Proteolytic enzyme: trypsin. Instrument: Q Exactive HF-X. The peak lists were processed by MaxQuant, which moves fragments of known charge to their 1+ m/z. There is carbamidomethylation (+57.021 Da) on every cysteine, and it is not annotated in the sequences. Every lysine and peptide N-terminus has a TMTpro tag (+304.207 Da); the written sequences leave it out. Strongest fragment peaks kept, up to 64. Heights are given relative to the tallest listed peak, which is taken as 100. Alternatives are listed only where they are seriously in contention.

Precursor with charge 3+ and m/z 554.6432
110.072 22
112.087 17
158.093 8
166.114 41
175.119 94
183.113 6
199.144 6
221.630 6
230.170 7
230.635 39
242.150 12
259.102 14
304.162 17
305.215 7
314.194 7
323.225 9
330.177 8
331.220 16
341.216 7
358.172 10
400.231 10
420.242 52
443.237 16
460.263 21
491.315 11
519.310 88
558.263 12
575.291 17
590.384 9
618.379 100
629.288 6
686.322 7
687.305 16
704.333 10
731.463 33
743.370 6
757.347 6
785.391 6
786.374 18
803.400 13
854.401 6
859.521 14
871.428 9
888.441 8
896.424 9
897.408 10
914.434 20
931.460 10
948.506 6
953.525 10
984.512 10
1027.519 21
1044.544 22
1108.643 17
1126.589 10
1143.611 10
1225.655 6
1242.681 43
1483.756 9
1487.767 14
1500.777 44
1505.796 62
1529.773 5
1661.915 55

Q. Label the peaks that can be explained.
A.
- imm R-NH3, 112.087
- y1-NH3+, 158.093
- y2++, 166.114
- y1+, 175.119
- internal VV, 199.144
- y3-H2O++, 221.630
- y3++, 230.635
- internal LQ, 242.150
- intact tag, 305.215
- y2-NH3+, 314.194
- y2+, 331.220
- internal VLQ, 341.216
- b1+, 420.242
- y3-NH3+, 443.237
- y3+, 460.263
- a2+, 491.315
- b2+, 519.310
- y4-NH3+, 558.263
- y4+, 575.291
- a3+, 590.384
- b3+, 618.379
- y5-H2O+, 686.322
- y5-NH3+, 687.305
- y5+, 704.333
- b4+, 731.463
- y6-H2O+, 785.391
- y6-NH3+, 786.374
- y6+, 803.400
- b5+, 859.521
- y7-NH3+, 914.434
- y7+, 931.460
- y8-NH3+, 1027.519
- y8+, 1044.544
- y9-NH3+, 1126.589
- y9+, 1143.611
- y10-NH3+, 1225.655
- y10+, 1242.681
- precursor+, 1661.915

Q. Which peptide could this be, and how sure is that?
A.
* DVVLQVEDERR | 0.99

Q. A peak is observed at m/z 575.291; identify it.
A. m/z 575.291 = y4+; the last 4 residues (DERR), charge 1+.

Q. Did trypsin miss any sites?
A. The sequence shows 1: after R10.

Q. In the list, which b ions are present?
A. b1, b2, b3, b4 and b5.